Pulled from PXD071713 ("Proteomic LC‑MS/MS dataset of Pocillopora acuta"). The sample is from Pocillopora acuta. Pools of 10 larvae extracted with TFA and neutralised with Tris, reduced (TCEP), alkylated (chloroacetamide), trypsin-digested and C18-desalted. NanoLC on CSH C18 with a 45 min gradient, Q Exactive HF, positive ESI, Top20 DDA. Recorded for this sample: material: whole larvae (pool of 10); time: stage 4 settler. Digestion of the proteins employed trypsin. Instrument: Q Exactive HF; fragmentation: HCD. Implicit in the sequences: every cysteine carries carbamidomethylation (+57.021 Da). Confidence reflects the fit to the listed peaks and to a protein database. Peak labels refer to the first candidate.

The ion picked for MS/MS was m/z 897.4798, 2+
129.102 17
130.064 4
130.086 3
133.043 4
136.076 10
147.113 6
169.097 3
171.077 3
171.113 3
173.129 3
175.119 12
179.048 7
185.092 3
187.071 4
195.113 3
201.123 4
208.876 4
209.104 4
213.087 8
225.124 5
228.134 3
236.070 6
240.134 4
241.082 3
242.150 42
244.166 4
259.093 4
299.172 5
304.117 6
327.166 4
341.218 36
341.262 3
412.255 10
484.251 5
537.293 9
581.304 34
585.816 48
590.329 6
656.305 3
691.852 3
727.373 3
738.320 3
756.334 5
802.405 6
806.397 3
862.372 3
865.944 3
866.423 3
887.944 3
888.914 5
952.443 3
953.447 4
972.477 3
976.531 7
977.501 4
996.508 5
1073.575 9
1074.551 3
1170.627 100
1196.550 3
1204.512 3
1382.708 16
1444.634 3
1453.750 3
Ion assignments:
| m/z | ion |
|---|---|
| 169.10 | internal AP |
| 171.11 | internal VA |
| 175.12 | y1+ |
| 185.09 | internal PD-CO |
| 195.11 | internal PP |
| 213.09 | internal PD |
| 225.12 | b2-NH3+ |
| 228.13 | internal QV |
| 242.15 | b2+ |
| 299.17 | internal QVA |
| 341.22 | b3+ |
| 412.26 | b4+ |
| 484.25 | y4+ |
| 537.29 | y10++ |
| 581.30 | y5+ |
| 585.82 | y11++ |
| 590.33 | internal PPPGQI |
| 691.85 | y13++ |
| 727.37 | y14++ |
| 1073.58 | y10+ |
| 1170.63 | y11+ |
| 1382.71 | y13+ |
| 1453.75 | y14+ |
Top hit: IQVAPDPPPGQIPPPDR (firm, 99%)
Bonds covered: 8 of 16 | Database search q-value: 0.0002 | Protein: K Homology domain-containing protein (pdam_00022815, A0A3M6U110) | Location: 153-169 | Residues whose order the peaks leave open: I1-Q2, P5-D6, P8-I12, P14-D16